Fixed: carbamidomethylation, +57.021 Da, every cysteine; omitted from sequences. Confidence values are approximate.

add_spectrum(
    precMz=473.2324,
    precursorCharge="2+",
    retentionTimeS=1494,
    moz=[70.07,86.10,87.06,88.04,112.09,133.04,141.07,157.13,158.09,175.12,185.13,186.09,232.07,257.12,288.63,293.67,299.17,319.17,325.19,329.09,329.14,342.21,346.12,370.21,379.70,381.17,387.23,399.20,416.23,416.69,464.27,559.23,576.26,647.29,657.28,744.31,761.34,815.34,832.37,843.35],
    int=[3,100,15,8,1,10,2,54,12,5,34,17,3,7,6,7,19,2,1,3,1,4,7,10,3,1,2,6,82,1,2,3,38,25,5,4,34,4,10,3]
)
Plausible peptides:
  LANACPSGR, 99%
Modified residues: only the fixed ones
Chemical formula: C37H64N14O13S
Calculated monoisotopic mass: 944.4498 Da
Bond coverage: 7 of 8
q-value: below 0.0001
From protein: Probable short chain dehydrogenase (PA3330, Q9HYR5)
Order not fixed by the main ion series: S7-G8
Marked peaks: 175.12 y1; 319.17 y3; 416.23 y4; 576.26 y5; 288.63 y5^2; 647.29 y6; 761.34 y7; 381.17 y7^2; 832.37 y8; 416.69 y8^2; 185.13 b2; 299.17 b3; 370.21 b4; 158.09 y1-17; 399.20 y4-17; 559.23 y5-17; 744.31 y7-17; 815.34 y8-17; 157.13 a2; 342.21 a4; 186.09 internal AN; 232.07 internal AC; 257.12 internal ANA; 346.12 internal NAC; 70.07 imm P; 86.10 imm L/I; 87.06 imm N; 112.09 imm R-17; 133.04 imm C(cam)

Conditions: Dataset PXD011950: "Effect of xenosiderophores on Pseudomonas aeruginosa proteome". Taxon: Pseudomonas aeruginosa PAO1. Sample details: strain: PAO1; material: cell lysate; medium: iron-starvation medium. Digestion enzyme: trypsin. Instrument used: Q Exactive.